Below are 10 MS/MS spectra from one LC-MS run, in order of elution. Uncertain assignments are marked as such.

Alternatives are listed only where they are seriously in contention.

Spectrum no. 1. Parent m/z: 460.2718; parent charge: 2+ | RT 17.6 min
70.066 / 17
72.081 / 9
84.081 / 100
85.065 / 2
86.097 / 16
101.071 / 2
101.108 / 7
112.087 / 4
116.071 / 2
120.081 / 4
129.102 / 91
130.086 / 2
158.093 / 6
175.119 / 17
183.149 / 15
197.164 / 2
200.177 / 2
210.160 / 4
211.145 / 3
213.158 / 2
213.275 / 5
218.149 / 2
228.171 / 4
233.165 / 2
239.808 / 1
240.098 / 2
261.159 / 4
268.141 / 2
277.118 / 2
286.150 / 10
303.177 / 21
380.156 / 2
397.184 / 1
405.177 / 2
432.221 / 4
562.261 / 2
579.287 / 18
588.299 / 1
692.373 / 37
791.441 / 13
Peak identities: -
Top hit: no peptide assigned

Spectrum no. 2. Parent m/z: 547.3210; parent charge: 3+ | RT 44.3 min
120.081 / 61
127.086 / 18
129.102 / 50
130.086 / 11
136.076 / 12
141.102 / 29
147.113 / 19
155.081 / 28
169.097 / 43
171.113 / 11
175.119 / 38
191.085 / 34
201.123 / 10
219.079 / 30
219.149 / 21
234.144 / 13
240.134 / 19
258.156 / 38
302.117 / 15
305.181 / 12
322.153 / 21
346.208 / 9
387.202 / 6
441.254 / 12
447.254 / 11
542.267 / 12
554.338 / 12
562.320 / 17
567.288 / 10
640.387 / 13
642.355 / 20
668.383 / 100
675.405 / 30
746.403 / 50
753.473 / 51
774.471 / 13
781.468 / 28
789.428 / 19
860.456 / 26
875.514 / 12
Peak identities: 147.11 [y1], 346.21 [y4], 447.25 [y5], 746.40 [y8], 441.25 [b5], 554.34 [b6], 668.38 [b7], 781.47 [b8], 129.10 [y1-H2O], 130.09 [y1-NH3], 201.12 [y2-NH3], 640.39 [a7], 753.47 [a8]
Top hit: GR(+14.02)AAALNIIPTTTGAAK
Estimated confidence: 85%
Lower-ranked matches: none close
Molecular formula: C71H126N22O22
Mass error: -0.3 ppm

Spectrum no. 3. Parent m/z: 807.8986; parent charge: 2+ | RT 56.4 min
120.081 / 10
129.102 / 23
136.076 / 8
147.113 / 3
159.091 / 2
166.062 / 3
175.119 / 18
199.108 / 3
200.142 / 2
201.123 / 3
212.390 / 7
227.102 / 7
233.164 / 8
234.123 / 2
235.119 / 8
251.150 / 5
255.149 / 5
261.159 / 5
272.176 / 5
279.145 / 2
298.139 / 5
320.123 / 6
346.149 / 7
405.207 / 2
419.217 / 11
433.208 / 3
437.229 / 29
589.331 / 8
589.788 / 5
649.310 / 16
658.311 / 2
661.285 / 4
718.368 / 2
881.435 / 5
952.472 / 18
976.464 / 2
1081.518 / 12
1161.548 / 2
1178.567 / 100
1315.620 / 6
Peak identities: 175.12 [y1], 589.33 [y5], 718.37 [y6], 881.44 [y7], 952.47 [y8], 1081.52 [y9], 1178.57 [y10], 589.79 [y10^2], 1315.62 [y11], 658.31 [y11^2], 437.23 [b3], 649.31 [b11^2], 1161.55 [y10-NH3], 272.18 [a2], 199.11 [internal PE-CO], 201.12 [internal VT], 227.10 [internal PE], 235.12 [internal HP], 251.15 [internal LH], 298.14 [internal PEA], 661.29 [internal PEAYEA], 136.08 [Y immonium], 159.09 [W immonium]
Top hit: WLHPEAYEAVTE(+14.02)R
Estimated confidence: 30%
Lower-ranked matches: WLHPEAYE(+14.02)AVTER 25%
These differ only in where the modification sits.

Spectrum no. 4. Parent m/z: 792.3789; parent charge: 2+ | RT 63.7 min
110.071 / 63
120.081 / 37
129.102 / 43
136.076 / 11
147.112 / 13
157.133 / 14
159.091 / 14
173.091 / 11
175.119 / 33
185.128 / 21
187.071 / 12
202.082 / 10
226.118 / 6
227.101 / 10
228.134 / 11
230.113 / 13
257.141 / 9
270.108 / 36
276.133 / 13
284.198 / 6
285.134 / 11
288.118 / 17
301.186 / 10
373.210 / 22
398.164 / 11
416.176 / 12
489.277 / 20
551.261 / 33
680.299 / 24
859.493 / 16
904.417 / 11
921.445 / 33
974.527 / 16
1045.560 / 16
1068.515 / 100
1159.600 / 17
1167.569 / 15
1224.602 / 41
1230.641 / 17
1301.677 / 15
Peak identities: 175.12 [y1], 551.26 [y5], 680.30 [y6], 921.45 [y8], 1068.52 [y9], 1167.57 [y10], 1224.60 [y11], 187.07 [b2], 288.12 [b3], 416.18 [b5], 904.42 [y8-NH3], 270.11 [b3-H2O], 398.16 [b5-H2O], 173.09 [internal TA], 228.13 [internal AGV], 230.11 [internal TAG], 276.13 [internal FQ], 120.08 [F immonium]
Top hit: ADTAGVFQLESTGMR as its M+1 isotope
Estimated confidence: 99%
Lower-ranked matches: none close
Molecular formula: C66H107N19O24S

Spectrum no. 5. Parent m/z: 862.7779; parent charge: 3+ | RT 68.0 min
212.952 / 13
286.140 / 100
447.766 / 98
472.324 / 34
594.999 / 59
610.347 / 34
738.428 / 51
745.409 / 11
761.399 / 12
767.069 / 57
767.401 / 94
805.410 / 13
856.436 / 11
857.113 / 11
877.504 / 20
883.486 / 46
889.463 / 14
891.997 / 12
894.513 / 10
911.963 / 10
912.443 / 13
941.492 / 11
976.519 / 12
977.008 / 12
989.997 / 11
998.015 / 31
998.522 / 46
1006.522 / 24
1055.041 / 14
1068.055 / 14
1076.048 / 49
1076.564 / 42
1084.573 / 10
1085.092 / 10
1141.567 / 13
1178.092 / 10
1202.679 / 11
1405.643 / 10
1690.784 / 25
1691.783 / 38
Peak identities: 472.32 [y4], 738.43 [y6], 894.51 [y7], 447.77 [y7^2], 610.35 [y10^2], 892.00 [y14^2], 1006.52 [y16^2], 1084.57 [y18^2], 805.41 [y20^3], 286.14 [b3], 1690.78 [b15], 877.50 [y7-NH3], 1202.68 [y10-NH3], 745.41 [y12-NH3^2], 883.49 [y14-NH3^2], 998.02 [y16-NH3^2], 1076.05 [y18-NH3^2], 1141.57 [y19-NH3^2], 856.44 [p-NH3^3], 998.52 [y16-NH3^2 isotope], 1691.78 [b15 isotope]
Top hit: GLDMGVNDYLMRPIDRHELLAR as its M+2 isotope
Estimated confidence: 90%
Lower-ranked matches: none close
Molecular formula: C111H182N34O33S2

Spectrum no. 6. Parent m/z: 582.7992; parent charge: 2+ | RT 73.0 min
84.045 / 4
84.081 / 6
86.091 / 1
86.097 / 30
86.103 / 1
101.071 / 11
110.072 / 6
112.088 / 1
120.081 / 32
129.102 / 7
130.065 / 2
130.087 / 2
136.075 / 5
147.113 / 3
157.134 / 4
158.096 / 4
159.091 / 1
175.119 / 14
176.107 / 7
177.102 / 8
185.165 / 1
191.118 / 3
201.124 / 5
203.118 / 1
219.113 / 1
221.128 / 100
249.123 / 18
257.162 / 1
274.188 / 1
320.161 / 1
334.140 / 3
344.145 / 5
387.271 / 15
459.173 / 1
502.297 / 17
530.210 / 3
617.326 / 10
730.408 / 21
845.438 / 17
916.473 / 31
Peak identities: -
Top hit: none found

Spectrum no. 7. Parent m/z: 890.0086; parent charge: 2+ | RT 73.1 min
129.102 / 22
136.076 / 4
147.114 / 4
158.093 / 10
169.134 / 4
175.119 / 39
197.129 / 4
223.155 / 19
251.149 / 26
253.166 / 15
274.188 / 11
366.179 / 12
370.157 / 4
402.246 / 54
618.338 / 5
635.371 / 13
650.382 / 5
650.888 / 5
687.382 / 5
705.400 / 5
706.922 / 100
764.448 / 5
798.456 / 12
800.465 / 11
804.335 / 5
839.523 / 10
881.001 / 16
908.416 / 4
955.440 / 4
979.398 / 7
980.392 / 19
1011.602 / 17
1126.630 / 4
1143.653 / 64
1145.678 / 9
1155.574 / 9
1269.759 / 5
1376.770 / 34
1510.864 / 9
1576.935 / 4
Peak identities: 175.12 [y1], 274.19 [y2], 402.25 [y3], 687.38 [y6], 800.47 [y7], 1143.65 [y10], 650.38 [y11^2], 706.92 [y12^2], 764.45 [y13^2], 251.15 [b2], 366.18 [b3], 635.37 [b5], 1376.77 [b12], 158.09 [y1-NH3], 1126.63 [y10-NH3], 1510.86 [y13-NH3], 618.34 [b5-NH3], 223.16 [a2], 881.00 [p-NH3^2], 650.89 [y11^2 isotope]
Top hit: HLDLRPFVLIGDQVR as its M+1 isotope
Estimated confidence: 99%
Lower-ranked matches: none close
Molecular formula: C81H132N24O21

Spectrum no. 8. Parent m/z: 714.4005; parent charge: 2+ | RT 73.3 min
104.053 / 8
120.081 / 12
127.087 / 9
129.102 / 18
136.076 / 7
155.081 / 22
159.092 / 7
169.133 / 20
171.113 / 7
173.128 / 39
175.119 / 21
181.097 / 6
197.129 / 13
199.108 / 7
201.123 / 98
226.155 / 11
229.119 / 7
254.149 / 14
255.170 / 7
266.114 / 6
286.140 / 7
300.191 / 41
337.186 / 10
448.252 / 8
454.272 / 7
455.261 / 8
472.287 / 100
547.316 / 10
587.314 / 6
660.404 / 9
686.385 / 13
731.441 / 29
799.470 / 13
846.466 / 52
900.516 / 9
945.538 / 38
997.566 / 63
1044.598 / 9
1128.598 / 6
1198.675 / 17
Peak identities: 175.12 [y1], 448.25 [y4], 547.32 [y5], 660.40 [y6], 731.44 [y7], 846.47 [y8], 945.54 [y9], 1044.60 [y10], 1198.68 [y12], 229.12 [b2], 286.14 [b3], 201.12 [a2], 254.15 [internal GPV], 300.19 [internal LVS]
Top hit: VEGPVVDALVSSVR as its M+1 isotope
Estimated confidence: 99%
Lower-ranked matches: none close
Molecular formula: C62H107N17O21

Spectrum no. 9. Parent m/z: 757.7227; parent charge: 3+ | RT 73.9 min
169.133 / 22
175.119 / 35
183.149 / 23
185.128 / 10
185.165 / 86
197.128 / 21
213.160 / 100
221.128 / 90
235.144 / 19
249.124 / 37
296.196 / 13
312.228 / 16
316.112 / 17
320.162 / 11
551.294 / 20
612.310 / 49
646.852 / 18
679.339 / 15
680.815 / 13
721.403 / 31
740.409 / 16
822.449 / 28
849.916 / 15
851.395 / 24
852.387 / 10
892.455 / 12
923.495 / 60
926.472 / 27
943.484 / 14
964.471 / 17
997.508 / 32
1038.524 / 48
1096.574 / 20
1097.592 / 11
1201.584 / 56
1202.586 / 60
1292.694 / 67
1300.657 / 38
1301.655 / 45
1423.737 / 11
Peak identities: 175.12 [y1], 612.31 [y5], 740.41 [y6], 926.47 [y8], 997.51 [y9], 1096.57 [y10], 1292.69 [y12], 646.85 [y12^2], 1423.74 [y13], 249.12 [b2], 320.16 [b3], 221.13 [a2], 296.20 [internal PVV], 316.11 [internal AED]
Top hit: TFAEDVLAMPVVAGEKPPNER as its M+1 isotope
Estimated confidence: 99%
Lower-ranked matches: none close
Molecular formula: C100H160N26O32S

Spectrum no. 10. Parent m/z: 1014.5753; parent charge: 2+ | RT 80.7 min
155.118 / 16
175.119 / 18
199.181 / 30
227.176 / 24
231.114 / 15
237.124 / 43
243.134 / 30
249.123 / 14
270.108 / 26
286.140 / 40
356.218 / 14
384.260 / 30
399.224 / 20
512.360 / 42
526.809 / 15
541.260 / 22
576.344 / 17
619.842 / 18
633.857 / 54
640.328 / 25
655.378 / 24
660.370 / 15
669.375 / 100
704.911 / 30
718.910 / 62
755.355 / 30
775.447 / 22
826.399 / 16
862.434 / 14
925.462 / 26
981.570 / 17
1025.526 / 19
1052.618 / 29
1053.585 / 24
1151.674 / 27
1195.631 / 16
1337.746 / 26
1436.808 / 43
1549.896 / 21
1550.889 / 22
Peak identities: 237.12 [y2], 384.26 [b4], 512.36 [b5], 981.57 [b10], 1052.62 [b11], 526.81 [b11^2], 1151.67 [b12], 576.34 [b12^2], 633.86 [b13^2], 1337.75 [b14], 669.38 [b14^2], 1436.81 [b15], 718.91 [b15^2], 1549.90 [b16], 775.45 [b16^2], 660.37 [b14-H2O^2], 199.18 [internal IL-CO], 227.18 [internal IL], 243.13 [internal LE], 270.11 [internal PGD], 286.14 [internal AVD], 356.22 [internal ILE], 399.22 [internal LAVD], 541.26 [internal PGDSLA], 1550.89 [b16 isotope]
Top hit: K(+14.02)VAAKPGDSLAVDAVILEFA
Estimated confidence: 80%
Lower-ranked matches: none close

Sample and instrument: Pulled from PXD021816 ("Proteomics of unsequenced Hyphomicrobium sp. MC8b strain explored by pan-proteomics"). Species: Hyphomicrobium sp. MC8b. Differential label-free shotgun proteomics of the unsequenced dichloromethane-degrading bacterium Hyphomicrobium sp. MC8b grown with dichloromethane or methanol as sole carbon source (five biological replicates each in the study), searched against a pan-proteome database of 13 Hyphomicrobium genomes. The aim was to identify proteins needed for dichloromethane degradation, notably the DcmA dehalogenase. Recorded for this sample: strain: MC8b; material: cells; medium: mineral minimal medium; time: exponential phase; genome: PRJEB40967. The digest was prepared with trypsin. The experiment used Q Exactive HF as its mass spectrometer.